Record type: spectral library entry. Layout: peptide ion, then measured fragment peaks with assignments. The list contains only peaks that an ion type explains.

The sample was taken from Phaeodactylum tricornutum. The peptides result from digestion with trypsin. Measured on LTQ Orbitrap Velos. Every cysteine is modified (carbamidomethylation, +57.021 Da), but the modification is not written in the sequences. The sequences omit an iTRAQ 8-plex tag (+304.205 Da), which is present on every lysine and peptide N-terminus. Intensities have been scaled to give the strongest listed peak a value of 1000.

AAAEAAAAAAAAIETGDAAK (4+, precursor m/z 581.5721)
1) Mz 102.055 height 132 ion imm. E
2) Mz 214.118 height 187 ion int AAA
3) Mz 256.165 height 52 ion int AAI
4) Mz 261.681 height 67 ion y2++
5) Mz 274.103 height 72 ion int TGD
6) Mz 285.156 height 217 ion int AAAA
7) Mz 327.200 height 55 ion int AAAI
8) Mz 376.246 height 58 ion b1
9) Mz 433.745 height 60 ion y6++
10) Mz 447.282 height 92 ion b2
11) Mz 451.316 height 1000 ion y1
12) Mz 498.268 height 86 ion y7++
13) Mz 518.322 height 149 ion b3
14) Mz 522.352 height 737 ion y2
15) Mz 593.390 height 263 ion y3
16) Mz 647.363 height 435 ion b4
17) Mz 708.415 height 189 ion y4
18) Mz 718.401 height 403 ion b5
19) Mz 765.438 height 421 ion y5
20) Mz 789.437 height 322 ion b6
21) Mz 860.472 height 194 ion b7
22) Mz 866.487 height 375 ion y6
23) Mz 931.515 height 98 ion b8
24) Mz 977.514 height 75 ion y7-H2O
25) Mz 995.532 height 274 ion y7
26) Mz 1108.609 height 79 ion y8
Match probability: 99%